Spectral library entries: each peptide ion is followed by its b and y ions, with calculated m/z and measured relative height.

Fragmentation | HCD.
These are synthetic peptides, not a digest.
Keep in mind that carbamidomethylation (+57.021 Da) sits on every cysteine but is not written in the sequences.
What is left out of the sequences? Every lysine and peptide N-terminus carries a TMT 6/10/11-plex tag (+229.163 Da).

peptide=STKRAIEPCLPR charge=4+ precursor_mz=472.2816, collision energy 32
175.119 160 y1
272.172 170 y2
311.208 170 b4³⁺
317.202 10 b1
321.673 220 y5²⁺
334.887 40 b5³⁺
372.582 70 b6³⁺
385.256 90 y3
388.258 110 b3²⁺
415.596 999 b7³⁺
418.250 10 b2
447.947 60 b8³⁺
466.308 10 b4²⁺
490.292 20 y10³⁺
501.290 500 b9³⁺
523.975 30 y11³⁺
538.985 270 b10³⁺
545.286 120 y4
556.306 10 y9²⁺
571.336 120 b11³⁺
622.890 50 b7²⁺
642.339 919 y5
751.432 170 b9²⁺
771.382 80 y6
807.974 40 b10²⁺
884.466 30 y7
955.503 40 y8

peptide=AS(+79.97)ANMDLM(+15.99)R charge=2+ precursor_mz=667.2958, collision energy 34
175.119 999 y1
301.207 629 b1
322.154 40 y2
435.238 799 y3
468.206 190 b2
539.243 60 b3
550.265 70 y4
653.286 220 b4
681.306 50 y5
784.326 150 b5
795.349 40 y6
866.386 180 y7
899.353 519 b6
1012.437 120 b7

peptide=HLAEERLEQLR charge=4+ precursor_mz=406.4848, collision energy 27
175.119 61 y1
184.118 204 b1²⁺
240.660 184 b2²⁺
276.179 102 b3²⁺
288.203 20 y2
340.700 41 b4²⁺
367.229 999 b1
403.226 20 b8³⁺
407.748 82 y6²⁺
416.262 61 y3
419.570 61 y10³⁺
472.270 306 y7²⁺
480.313 102 b2
536.791 714 y8²⁺
545.304 20 y4
572.309 979 y9²⁺
628.852 122 y10²⁺
668.365 20 b9²⁺